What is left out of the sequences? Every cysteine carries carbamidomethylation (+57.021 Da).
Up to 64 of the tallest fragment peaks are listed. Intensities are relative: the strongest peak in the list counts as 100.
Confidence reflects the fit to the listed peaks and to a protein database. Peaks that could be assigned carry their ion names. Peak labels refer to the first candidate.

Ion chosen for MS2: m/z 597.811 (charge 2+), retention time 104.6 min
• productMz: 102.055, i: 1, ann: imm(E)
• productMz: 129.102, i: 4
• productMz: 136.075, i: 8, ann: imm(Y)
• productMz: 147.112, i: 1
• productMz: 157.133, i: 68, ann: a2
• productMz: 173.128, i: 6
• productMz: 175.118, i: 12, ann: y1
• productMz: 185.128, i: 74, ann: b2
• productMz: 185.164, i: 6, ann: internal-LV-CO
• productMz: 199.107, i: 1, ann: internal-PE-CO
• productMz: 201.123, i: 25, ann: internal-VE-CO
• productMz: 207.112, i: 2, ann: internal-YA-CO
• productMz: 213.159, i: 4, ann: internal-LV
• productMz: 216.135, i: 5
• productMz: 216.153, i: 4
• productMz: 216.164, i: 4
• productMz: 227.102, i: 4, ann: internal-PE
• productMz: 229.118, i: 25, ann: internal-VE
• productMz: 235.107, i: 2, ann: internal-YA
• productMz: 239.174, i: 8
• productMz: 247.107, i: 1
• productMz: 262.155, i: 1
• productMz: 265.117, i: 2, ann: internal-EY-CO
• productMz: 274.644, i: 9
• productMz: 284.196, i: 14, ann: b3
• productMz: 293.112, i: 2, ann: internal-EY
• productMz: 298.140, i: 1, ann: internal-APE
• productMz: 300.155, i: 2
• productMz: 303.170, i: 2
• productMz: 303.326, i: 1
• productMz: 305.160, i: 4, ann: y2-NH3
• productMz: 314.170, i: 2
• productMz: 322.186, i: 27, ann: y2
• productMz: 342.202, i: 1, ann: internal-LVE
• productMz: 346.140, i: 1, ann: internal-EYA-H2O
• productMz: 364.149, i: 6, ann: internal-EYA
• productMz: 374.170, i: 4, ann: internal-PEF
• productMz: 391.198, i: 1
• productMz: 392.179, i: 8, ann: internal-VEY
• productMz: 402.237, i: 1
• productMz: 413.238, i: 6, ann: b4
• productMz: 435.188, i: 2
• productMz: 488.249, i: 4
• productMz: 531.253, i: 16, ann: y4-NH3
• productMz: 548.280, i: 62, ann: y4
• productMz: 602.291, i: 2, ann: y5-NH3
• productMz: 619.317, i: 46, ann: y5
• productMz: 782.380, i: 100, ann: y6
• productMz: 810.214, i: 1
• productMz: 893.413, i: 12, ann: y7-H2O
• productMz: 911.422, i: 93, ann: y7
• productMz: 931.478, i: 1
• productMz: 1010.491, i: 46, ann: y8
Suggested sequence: ALVEYAPEFR (very high, 99%)
Mods: none
Elemental formula: C56H83N13O16
Theoretical neutral mass: 1193.6081 Da
Share of listed intensity explained: 92%
Bond coverage: 7 of 9
Protein: Small ribosomal subunit protein uS9 (rpsI, B9L610)
Position in protein: 88-97

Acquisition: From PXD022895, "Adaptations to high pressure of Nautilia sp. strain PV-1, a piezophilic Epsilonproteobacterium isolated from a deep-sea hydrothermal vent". Biological source: Nautilia sp. PV-1. Conditions of this sample: strain: PV-1; material: cells; genome: NZ_CP026530. Proteolytic enzyme: trypsin. Analysis was carried out on Q Exactive HF.